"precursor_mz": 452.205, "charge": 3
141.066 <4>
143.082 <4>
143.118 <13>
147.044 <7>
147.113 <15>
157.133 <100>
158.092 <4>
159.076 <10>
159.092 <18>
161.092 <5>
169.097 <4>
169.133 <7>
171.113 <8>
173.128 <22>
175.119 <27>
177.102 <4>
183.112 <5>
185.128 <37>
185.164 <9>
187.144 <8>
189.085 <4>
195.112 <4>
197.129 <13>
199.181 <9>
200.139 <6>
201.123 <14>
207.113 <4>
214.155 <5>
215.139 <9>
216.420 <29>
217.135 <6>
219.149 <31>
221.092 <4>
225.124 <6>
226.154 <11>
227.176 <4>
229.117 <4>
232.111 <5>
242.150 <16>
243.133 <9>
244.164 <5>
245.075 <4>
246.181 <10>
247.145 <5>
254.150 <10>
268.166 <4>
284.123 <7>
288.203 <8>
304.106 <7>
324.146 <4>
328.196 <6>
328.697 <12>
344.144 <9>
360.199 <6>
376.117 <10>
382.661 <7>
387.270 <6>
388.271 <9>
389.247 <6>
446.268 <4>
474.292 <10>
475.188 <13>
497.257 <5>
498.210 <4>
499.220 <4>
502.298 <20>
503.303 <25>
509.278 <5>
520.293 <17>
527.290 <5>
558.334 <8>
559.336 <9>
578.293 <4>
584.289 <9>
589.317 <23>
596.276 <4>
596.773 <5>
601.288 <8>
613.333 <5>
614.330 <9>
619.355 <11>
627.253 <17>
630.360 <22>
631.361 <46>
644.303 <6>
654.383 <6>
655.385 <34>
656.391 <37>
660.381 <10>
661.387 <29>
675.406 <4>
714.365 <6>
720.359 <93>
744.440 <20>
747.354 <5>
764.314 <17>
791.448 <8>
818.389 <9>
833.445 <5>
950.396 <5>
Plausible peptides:
  YGLAWHEYC[Carbamidomethyl]R: probable, 90%
Modifications: carbamidomethylation on C9
Molecular formula: C62H83N17O16S
Cleavages seen: 7 of 9
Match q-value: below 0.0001
Fragment matches: 175.119 y1 | 159.092 immonium W | 627.253 y4 | 764.314 y5 | 382.661 y5(2+) | 596.773 y9(2+)+i | 950.396 y6 | 221.092 b2 | 158.092 y1-NH3 | 596.276 y9(2+) | 498.210 y3
Likely interfering peptide: ALMDEVVK (2+, m/z 452.74): 147.113 y1 | 185.128 b2 | 246.181 y2 | 474.292 y4 | 589.317 y5 | 720.359 y6 | 833.445 y7

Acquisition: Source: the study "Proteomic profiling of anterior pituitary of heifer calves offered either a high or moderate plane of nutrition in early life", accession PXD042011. Origin (species): Bos taurus. Sample conditions: material: anterior pituitary; time: 21 weeks of age. The protease here was trypsin. Acquisition details: instrument Q Exactive HF, fragmentation HCD.